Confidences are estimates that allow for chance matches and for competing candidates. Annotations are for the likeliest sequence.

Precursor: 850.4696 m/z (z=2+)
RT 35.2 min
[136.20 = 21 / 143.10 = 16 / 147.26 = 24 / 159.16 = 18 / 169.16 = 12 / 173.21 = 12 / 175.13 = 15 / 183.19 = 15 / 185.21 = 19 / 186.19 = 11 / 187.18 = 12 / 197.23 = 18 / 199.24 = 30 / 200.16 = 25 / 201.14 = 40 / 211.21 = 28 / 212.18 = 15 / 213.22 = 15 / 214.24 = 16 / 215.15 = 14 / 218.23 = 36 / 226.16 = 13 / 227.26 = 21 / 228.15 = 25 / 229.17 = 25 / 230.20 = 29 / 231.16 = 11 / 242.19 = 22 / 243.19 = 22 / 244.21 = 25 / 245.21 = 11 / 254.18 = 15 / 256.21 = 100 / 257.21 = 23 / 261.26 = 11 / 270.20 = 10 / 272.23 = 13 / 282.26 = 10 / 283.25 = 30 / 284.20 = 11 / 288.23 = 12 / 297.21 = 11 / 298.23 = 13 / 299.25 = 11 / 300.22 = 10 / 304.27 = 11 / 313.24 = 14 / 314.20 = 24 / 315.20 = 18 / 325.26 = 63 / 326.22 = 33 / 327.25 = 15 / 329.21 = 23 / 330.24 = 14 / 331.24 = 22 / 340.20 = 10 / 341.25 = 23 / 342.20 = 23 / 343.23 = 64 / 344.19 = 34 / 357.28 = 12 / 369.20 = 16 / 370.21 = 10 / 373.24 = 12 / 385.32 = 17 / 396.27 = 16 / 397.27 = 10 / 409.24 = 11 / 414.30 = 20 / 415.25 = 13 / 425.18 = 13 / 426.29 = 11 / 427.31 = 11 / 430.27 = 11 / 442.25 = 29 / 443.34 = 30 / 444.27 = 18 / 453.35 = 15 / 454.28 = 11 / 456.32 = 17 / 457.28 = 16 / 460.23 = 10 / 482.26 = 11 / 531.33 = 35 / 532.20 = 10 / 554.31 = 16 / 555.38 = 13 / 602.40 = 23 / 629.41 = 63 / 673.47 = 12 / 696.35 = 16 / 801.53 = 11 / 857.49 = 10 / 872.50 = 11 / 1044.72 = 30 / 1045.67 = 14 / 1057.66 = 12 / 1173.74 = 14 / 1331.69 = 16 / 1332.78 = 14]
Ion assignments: {"y1+ +K": 147.26, "y2+ +A": 218.23, "y3+ +I": 331.24, "y5+ +SL": 531.33, "y6+ +A": 602.40, "y7+ +A": 673.47, "y8+ +Q": 801.53, "y9+ +A": 872.50, "y11+ +GD": 1044.72, "y12+ +E": 1173.74, "y14+ +SA": 1331.69, "b2+ +AA": 143.10, "b3+ +I": 256.21, "b4+ +I": 369.20, "b5+ +S": 456.32, "y2-NH3+": 201.14, "y3-H2O+": 313.24, "y4-NH3+": 427.31, "a3+": 228.15, "a4+": 341.25, "y5+ 13C": 532.20, "y11+ 13C": 1045.67, "y14+ 13C": 1332.78}
Interpretation: AAIISAEGDAQAASLIAK, probability 90%
Elemental formula: C73H126N20O26
Theoretical neutral mass: 1698.9152 Da
Error: +5.5 ppm
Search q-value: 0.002
Observed mass: 1698.925 Da
Order taken from the database: G8-D9, S14-L15

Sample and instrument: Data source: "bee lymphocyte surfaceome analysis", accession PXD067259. This sample is of Apis mellifera origin. Sample details: material: hemocytes; extract: cell-surface tryptic shaving peptides. The peptides come from proteins digested with trypsin. The instrument was Orbitrap Exploris 240, and the fragmentation method was HCD. Fragment masses are of low resolution, good to about 0.5 m/z.